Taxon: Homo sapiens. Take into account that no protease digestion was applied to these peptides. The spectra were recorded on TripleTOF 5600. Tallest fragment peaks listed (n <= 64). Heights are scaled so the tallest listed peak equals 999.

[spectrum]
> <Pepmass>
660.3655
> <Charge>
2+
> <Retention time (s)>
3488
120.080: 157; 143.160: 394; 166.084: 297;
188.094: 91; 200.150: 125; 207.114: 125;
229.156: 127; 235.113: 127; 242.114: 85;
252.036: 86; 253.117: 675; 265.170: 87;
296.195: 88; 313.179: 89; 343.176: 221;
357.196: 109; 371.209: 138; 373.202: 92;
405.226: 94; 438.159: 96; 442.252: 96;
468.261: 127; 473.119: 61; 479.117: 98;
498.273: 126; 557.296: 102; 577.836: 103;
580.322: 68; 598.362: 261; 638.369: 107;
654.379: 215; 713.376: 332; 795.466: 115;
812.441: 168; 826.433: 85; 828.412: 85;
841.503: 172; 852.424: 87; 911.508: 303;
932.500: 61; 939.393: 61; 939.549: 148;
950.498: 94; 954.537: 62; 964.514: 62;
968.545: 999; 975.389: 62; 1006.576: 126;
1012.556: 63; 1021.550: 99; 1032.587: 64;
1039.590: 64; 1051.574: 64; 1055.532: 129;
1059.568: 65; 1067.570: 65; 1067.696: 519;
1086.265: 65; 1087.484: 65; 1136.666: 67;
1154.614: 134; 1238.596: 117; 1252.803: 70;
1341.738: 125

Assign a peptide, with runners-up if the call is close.
KELNIDVVGVSF
ID confidence: high, 99%

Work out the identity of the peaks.
968.55: b9; 253.12: y2; 713.38: b6; 911.51: b8; 166.08: y1; 598.36: b5; 812.44: b7; 120.08: Imm-F; 1154.61: b11; 357.20: b6 2+

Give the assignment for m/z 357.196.
m/z 357.196 is labelled b6 2+, which refers to the first 6 residues (KELNID), charge 2+.